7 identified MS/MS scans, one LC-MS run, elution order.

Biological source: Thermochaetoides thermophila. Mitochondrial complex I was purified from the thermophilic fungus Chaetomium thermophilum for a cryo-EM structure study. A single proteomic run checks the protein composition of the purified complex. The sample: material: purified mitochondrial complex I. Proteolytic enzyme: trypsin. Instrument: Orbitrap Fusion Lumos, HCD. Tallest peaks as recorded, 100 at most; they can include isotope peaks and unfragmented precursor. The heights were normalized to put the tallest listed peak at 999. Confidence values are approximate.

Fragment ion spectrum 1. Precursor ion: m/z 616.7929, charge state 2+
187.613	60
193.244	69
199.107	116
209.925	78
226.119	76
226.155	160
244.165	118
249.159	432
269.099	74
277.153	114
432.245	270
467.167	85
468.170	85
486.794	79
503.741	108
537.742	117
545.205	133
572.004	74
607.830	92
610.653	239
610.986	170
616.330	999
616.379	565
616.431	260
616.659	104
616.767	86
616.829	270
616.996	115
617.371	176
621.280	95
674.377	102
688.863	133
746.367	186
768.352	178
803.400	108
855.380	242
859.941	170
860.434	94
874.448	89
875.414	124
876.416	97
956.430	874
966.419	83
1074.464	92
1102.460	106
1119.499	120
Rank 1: LYTSTYEAER
How sure: 90%
Other possibilities: -
Modified residues: none
Chemical formula: C54H81N13O20
Calculated monoisotopic mass: 1231.5721 Da
Precursor error: -0.7 ppm
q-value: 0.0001
Source protein: Nucleoporin NSP1 (NSP1, G0SBQ3)
Protein's organism: Chaetomium thermophilum
Order not fixed by the main ion series: T5-R10
Peak assignments: 249.159 (a2), 277.153 (b2), 768.352 (y6), 855.380 (y7), 956.430 (y8), 1102.460 (y9-NH3), 1119.499 (y9)

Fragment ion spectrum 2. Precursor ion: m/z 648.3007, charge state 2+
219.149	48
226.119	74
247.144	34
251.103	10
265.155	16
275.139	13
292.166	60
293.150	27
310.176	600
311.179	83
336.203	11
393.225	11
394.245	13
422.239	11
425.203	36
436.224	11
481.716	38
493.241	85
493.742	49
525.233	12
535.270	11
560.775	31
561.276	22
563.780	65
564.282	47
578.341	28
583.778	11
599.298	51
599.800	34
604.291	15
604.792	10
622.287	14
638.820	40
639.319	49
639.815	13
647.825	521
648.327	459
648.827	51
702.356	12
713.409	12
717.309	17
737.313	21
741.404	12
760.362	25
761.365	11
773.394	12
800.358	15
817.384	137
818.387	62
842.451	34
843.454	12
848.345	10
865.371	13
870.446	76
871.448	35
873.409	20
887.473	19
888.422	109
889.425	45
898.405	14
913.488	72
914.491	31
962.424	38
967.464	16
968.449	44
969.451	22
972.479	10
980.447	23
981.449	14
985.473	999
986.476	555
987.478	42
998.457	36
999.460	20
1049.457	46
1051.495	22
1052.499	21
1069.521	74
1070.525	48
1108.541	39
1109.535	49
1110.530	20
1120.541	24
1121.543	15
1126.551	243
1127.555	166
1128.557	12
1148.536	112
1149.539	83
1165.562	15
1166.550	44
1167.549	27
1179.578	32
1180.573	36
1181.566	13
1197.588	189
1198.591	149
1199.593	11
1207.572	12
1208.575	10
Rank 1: FVSPQDGESMAK
How sure: 90%
Other possibilities: -
Modified residues: none
Chemical formula: C55H86N14O20S
Calculated monoisotopic mass: 1294.5864 Da
Precursor error: +0.4 ppm
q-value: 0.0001
Source protein: Putative GTP binding protein (CTHT_0031270, G0S4J9)
Protein's organism: Chaetomium thermophilum
Order not fixed by the main ion series: F1-V2, G7-E8, S9-K12
Peak assignments: 219.149 (a2), 247.144 (b2), 436.224 (y4), 481.716 (y9²⁺), 525.233 (y10²⁺), 622.287 (y6), 737.313 (y7), 848.345 (y8-NH3), 865.371 (y8), 962.424 (y9), 1049.457 (y10)

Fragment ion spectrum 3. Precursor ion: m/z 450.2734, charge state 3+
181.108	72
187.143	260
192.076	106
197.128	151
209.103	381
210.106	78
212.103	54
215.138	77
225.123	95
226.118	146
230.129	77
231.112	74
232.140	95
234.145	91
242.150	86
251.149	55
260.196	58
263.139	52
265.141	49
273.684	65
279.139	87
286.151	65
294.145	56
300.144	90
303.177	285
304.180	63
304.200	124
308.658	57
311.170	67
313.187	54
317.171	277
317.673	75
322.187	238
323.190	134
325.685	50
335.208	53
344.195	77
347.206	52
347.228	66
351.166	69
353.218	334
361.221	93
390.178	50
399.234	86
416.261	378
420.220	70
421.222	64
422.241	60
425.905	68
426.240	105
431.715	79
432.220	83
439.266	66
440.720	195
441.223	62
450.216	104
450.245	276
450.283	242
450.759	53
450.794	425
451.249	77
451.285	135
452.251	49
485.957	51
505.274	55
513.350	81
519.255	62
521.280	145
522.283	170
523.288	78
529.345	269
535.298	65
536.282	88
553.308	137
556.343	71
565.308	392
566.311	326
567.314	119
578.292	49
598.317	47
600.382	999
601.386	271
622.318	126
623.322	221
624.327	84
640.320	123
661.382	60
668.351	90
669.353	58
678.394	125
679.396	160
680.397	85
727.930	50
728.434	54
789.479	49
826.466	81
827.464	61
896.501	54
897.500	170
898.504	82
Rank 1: NPVKNPVAILGAR
How sure: 99%
Other possibilities: -
Modified residues: none
Chemical formula: C60H105N19O16
Calculated monoisotopic mass: 1347.7987 Da
Precursor error: -0.2 ppm
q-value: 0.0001
Source protein: 1,3-beta-glucan synthase (CTHT_0017590, G0S2K9)
Protein's organism: Chaetomium thermophilum
Order not fixed by the main ion series: N1-P2, G11-R13
Peak assignments: 212.103 (b2), 242.150 (LGA internal), 286.151 (y3-NH3), 294.145 (b3-NH3), 303.177 (y3), 304.180 (y3 isotope), 311.170 (b3), 317.171 (b6-NH3²⁺), 317.673 (b6-NH3²⁺ isotope), 325.685 (b6²⁺), 399.234 (y4-NH3), 416.261 (y4), 422.241 (b4-NH3), 439.266 (b4), 529.345 (y5), 535.298 (b5-H2O), 536.282 (b5-NH3), 553.308 (b5), 600.382 (y6), 601.386 (y6 isotope)
Probable co-eluting peptide: AHLQAFIDKFR, charge 3, m/z 449.25; its peaks: 209.103 (b2), 322.187 (b3), 450.245 (b4), 450.283 (y3), 521.280 (b5), 565.308 (y4), 668.351 (b6), 678.394 (y5), 896.501 (y7)

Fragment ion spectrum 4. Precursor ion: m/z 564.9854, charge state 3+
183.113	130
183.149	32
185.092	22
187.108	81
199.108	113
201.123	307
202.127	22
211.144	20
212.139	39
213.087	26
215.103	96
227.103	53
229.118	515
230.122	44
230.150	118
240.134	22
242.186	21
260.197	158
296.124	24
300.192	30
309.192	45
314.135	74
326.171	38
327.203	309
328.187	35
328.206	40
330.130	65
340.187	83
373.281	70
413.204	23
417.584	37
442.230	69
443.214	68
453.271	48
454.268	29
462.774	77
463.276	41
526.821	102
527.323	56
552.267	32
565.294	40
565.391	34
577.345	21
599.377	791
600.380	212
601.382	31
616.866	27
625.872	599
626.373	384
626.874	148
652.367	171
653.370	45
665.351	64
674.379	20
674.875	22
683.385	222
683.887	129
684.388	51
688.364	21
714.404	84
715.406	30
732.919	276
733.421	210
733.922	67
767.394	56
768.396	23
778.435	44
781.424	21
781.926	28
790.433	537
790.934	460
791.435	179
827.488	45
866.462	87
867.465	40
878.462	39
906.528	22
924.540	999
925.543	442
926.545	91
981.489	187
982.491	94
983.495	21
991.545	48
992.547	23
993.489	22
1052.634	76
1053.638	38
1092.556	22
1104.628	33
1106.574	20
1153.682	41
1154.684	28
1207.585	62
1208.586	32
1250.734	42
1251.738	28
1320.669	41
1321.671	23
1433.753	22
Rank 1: IDVDPTKPIDPEILK
How sure: 99%
Other possibilities: -
Modified residues: none
Chemical formula: C77H129N17O25
Calculated monoisotopic mass: 1691.9346 Da
Precursor error: -0.1 ppm
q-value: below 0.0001
Source protein: Cation-transporting ATPase-like protein (CTHT_0032200, G0S4Z4)
Protein's organism: Chaetomium thermophilum
Order not fixed by the main ion series: P11-E12, L14-K15
Peak assignments: 183.149 (PI-CO internal), 185.092 (DP-CO internal), 187.108 (DV-CO internal), 199.108 (PT internal), 201.123 (a2), 202.127 (a2 isotope), 211.144 (PI internal), 212.139 (TK-H2O internal), 213.087 (DP internal), 215.103 (DV internal), 227.103 (PE internal), 229.118 (b2), 230.122 (b2 isotope), 230.150 (TK internal), 242.186 (y2-H2O), 260.197 (y2), 296.124 (DPT-H2O internal), 300.192 (y5²⁺), 309.192 (PTK-H2O internal), 314.135 (DPT internal), 326.171 (PID internal), 327.203 (PTK internal), 328.187 (b3), 328.206 (PTK internal isotope), 330.130 (DVD internal), 340.187 (PEI internal), 373.281 (y3), 413.204 (VDPT internal), 442.230 (DPTK internal), 443.214 (b4), 453.271 (PEIL internal), 454.268 (KPID internal), 462.774 (y8²⁺), 463.276 (y8²⁺ isotope), 526.821 (y9²⁺), 527.323 (y9²⁺ isotope), 552.267 (PIDPE internal), 577.345 (y10²⁺), 599.377 (y5), 600.380 (y5 isotope), 601.382 (y5 2nd isotope), 616.866 (y11-H2O²⁺), 625.872 (y11²⁺), 626.373 (y11²⁺ isotope), 626.874 (y11²⁺ 2nd isotope), 652.367 (PTKPID internal), 653.370 (PTKPID internal isotope), 665.351 (PIDPEI internal), 674.379 (y12-H2O²⁺), 674.875 (y12-NH3²⁺), 683.385 (y12²⁺), 683.887 (y12²⁺ isotope), 684.388 (y12²⁺ 2nd isotope), 714.404 (y6), 715.406 (y6 isotope), 732.919 (y13²⁺), 733.421 (y13²⁺ isotope), 733.922 (y13²⁺ 2nd isotope), 781.424 (y14-H2O²⁺), 781.926 (y14-NH3²⁺), 790.433 (y14²⁺), 790.934 (y14²⁺ isotope), 791.435 (y14²⁺ 2nd isotope), 827.488 (y7), 866.462 (b8), 867.465 (b8 isotope), 906.528 (y8-H2O), 924.540 (y8), 925.543 (y8 isotope), 926.545 (y8 2nd isotope), 1052.634 (y9), 1053.638 (y9 isotope), 1153.682 (y10), 1154.684 (y10 isotope), 1250.734 (y11), 1251.738 (y11 isotope), 1320.669 (b12), 1321.671 (b12 isotope), 1433.753 (b13)

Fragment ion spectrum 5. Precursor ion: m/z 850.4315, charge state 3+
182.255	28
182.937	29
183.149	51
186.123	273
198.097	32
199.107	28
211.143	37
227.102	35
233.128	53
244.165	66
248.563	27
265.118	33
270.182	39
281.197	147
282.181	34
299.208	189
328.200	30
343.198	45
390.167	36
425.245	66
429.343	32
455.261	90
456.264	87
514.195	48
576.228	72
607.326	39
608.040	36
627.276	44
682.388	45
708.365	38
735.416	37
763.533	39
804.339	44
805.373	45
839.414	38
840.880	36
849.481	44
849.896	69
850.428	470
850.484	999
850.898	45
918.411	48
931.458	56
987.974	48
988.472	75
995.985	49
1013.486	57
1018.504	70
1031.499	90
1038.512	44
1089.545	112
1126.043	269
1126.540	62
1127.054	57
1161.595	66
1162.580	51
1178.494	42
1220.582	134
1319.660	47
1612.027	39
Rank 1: GKIPYEADLDKVMAGEAEETAAIK
How sure: 90%
Other possibilities: -
Modified residues: none
Chemical formula: C111H181N27O39S
Calculated monoisotopic mass: 2548.2731 Da
Precursor error: -0.2 ppm
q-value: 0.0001
Source protein: 2-nitropropane dioxygenase-like protein (CTHT_0038630, G0S8M6)
Protein's organism: Chaetomium thermophilum
Order not fixed by the main ion series: G1-K2, P4-Y5, A7-K11, G15-K24
Peak assignments: 183.149 (IP-CO internal), 186.123 (b2), 211.143 (IP internal), 281.197 (b3-H2O), 282.181 (b3-NH3), 299.208 (b3), 343.198 (DKV internal), 390.167 (PYE internal), 576.228 (PYEAD internal), 850.428 (precursor³⁺), 931.458 (y18²⁺), 995.985 (y19²⁺), 1018.504 (y10), 1089.545 (y11), 1126.043 (y21²⁺), 1126.540 (y21²⁺ isotope), 1220.582 (y12), 1319.660 (y13)

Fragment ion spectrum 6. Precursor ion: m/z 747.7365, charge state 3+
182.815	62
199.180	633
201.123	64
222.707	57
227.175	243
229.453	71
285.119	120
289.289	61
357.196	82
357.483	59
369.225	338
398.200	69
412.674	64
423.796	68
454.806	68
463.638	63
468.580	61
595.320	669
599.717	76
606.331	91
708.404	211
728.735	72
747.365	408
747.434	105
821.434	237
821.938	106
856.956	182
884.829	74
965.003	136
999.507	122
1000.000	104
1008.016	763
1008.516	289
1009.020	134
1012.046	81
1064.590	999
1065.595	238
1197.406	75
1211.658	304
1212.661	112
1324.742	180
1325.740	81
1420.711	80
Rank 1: ILSNTASTELFPMKIPEPPR
How sure: 90%
Other possibilities: -
Modified residues: none
Chemical formula: C101H165N25O30S
Calculated monoisotopic mass: 2240.1875 Da
Precursor error: +0.1 ppm
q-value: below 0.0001
Source protein: Nucleoporin NUP152 (NUP152, G0SDP9)
Protein's organism: Chaetomium thermophilum
Order not fixed by the main ion series: S3-T5, S7-E9, P12-K14, P16-E17, P18-R20
Peak assignments: 199.180 (a2), 201.123 (LS internal), 227.175 (b2), 357.196 (PMK internal), 369.225 (y3), 595.320 (y5), 606.331 (y10²⁺), 708.404 (y6), 821.434 (y14²⁺), 821.938 (y14²⁺ isotope), 856.956 (y15²⁺), 999.507 (y18-NH3²⁺), 1000.000 (y18-NH3²⁺ isotope), 1008.016 (y18²⁺), 1008.516 (y18²⁺ isotope), 1009.020 (y18²⁺ 2nd isotope), 1064.590 (y9), 1065.595 (y9 isotope), 1211.658 (y10), 1212.661 (y10 isotope), 1324.742 (y11), 1325.740 (y11 isotope)

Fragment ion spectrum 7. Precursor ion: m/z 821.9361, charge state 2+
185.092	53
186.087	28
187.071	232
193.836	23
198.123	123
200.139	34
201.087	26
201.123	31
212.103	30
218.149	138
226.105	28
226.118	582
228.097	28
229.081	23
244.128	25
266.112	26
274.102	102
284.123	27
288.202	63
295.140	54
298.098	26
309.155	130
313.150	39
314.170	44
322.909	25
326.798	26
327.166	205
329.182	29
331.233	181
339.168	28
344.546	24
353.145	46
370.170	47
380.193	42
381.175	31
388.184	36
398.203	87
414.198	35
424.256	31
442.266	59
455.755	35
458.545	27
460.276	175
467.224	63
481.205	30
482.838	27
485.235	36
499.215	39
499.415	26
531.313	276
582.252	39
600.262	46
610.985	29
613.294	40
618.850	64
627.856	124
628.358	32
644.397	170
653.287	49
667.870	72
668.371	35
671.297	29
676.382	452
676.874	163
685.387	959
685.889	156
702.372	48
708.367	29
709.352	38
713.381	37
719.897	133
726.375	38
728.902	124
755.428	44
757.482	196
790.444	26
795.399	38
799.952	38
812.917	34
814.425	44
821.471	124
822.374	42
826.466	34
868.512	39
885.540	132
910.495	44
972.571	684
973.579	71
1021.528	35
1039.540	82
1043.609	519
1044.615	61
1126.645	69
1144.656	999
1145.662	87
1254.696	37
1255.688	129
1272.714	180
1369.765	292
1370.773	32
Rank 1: DASPQTASQLLAELAK
How sure: 99%
Other possibilities: -
Modified residues: none
Chemical formula: C70H119N19O26
Calculated monoisotopic mass: 1641.8574 Da
Precursor error: +0.2 ppm
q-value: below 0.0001
Source protein: Bacteriophage T5 Orf172 DNA-binding domain-containing protein (CTHT_0068700, G0SH50)
Protein's organism: Chaetomium thermophilum
Order not fixed by the main ion series: D1-A2, A15-K16
Peak assignments: 185.092 (SP internal), 187.071 (b2), 198.123 (PQ-CO internal), 200.139 (y2-H2O), 201.087 (AE internal), 201.123 (y2-NH3), 218.149 (y2), 226.118 (PQ internal), 274.102 (b3), 295.140 (SPQ-H2O internal), 309.155 (PQT-H2O internal), 313.150 (SPQ internal), 314.170 (LAE internal), 327.166 (PQT internal), 329.182 (SQL internal), 331.233 (y3), 353.145 (b4-H2O), 388.184 (QTAS internal), 398.203 (PQTA internal), 414.198 (SPQT internal), 442.266 (y4-H2O), 460.276 (y4), 481.205 (b5-H2O), 485.235 (PQTAS internal), 499.215 (b5), 531.313 (y5), 582.252 (b6-H2O), 600.262 (b6), 613.294 (PQTASQ internal), 627.856 (y12-H2O²⁺), 628.358 (y12-H2O²⁺ isotope), 644.397 (y6), 653.287 (b7-H2O), 671.297 (b7), 676.382 (y13-H2O²⁺), 676.874 (y13-NH3²⁺), 685.387 (y13²⁺), 685.889 (y13²⁺ isotope), 719.897 (y14-H2O²⁺), 728.902 (y14²⁺), 757.482 (y7), 868.512 (y8-NH3), 885.540 (y8), 972.571 (y9), 973.579 (y9 isotope), 1043.609 (y10), 1044.615 (y10 isotope), 1126.645 (y11-H2O), 1144.656 (y11), 1145.662 (y11 isotope), 1254.696 (y12-H2O), 1255.688 (y12-NH3), 1272.714 (y12), 1369.765 (y13), 1370.773 (y13 isotope)